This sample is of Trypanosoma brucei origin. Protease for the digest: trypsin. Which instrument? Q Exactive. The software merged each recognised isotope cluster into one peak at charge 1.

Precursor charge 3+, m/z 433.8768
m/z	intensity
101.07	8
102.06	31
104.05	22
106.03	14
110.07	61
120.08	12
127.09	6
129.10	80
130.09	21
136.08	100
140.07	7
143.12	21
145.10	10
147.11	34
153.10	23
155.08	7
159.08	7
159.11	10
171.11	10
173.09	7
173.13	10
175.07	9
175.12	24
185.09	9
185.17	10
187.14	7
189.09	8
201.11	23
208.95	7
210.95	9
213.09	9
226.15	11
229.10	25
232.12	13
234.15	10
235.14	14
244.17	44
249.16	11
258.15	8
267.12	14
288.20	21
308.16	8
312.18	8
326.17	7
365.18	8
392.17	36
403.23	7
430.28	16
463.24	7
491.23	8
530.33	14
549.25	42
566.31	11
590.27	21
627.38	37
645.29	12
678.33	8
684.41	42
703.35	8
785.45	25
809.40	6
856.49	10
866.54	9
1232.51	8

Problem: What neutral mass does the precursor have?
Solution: Taking the proton mass 1.00728 off the m/z and then multiplying by 3 gives 1298.609 Da.

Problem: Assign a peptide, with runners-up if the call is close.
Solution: PMYVNENAHPK
Assignment confidence: secure, 99%

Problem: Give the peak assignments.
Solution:
mz,ion
102.06,immonium E
104.05,immonium M
110.07,immonium H
129.10,y1-18
130.09,y1-17
136.08,immonium Y
147.11,y1
201.11,a2
226.15,y2-18
229.10,b2
244.17,y2
392.17,b3
463.24,a4
491.23,b4
566.31,y5
809.40,y7

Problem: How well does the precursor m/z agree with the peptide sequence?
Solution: Theory gives m/z 433.8765; the error is then +0.6 ppm.

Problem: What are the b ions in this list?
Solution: b2, b3 and b4.